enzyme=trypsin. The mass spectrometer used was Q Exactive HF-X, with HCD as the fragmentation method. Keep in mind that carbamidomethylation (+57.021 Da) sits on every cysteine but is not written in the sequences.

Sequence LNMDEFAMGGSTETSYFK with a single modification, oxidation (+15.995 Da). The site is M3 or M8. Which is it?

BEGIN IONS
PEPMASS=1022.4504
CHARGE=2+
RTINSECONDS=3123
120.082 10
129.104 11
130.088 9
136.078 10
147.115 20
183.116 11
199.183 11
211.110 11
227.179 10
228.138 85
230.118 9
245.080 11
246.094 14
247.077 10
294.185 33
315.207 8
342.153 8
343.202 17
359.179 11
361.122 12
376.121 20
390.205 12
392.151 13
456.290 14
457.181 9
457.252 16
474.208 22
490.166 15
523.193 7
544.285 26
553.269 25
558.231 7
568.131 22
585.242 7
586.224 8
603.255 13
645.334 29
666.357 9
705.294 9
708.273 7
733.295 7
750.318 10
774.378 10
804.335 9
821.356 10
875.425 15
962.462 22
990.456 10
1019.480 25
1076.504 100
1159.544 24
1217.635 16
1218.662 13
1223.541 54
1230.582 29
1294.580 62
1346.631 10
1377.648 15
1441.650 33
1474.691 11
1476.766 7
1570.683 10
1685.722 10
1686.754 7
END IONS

M8 is the site: LNMDEFAM(+15.99)GGSTETSYFK. Localization to M8 is in line with y11 at 1223.541, y12 at 1294.580 and y13 at 1441.650; localization to M3 is not.

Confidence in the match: 0.99
Peak annotations: 147.12 = y1, 294.19 = y2, 457.25 = y3, 544.29 = y4, 645.33 = y5, 774.38 = y6, 875.43 = y7, 962.46 = y8, 1019.48 = y9, 1076.50 = y10, 1223.54 = y11, 1294.58 = y12, 1441.65 = y13, 1570.68 = y14, 1685.72 = y15, 228.14 = b2, 359.18 = b3, 474.21 = b4, 603.26 = b5, 750.32 = b6, 821.36 = b7, 129.10 = y1-H2O, 130.09 = y1-NH3, 1159.54 = y11-CH4SO, 1230.58 = y12-CH4SO, 1377.65 = y13-CH4SO, 211.11 = b2-NH3, 342.15 = b3-NH3, 457.18 = b4-NH3, 585.24 = b5-H2O, 586.22 = b5-NH3, 733.30 = b6-NH3, 804.34 = b7-NH3, 990.46 = precursor-CH4SO++, 245.08 = int(DE), 246.09 = int(NM), 247.08 = int(MD), 361.12 = int(NMD), 376.12 = int(MDE), 392.15 = int(DEF), 490.17 = int(NMDE), 523.19 = int(MDEF), 120.08 = imm. F, 136.08 = imm. Y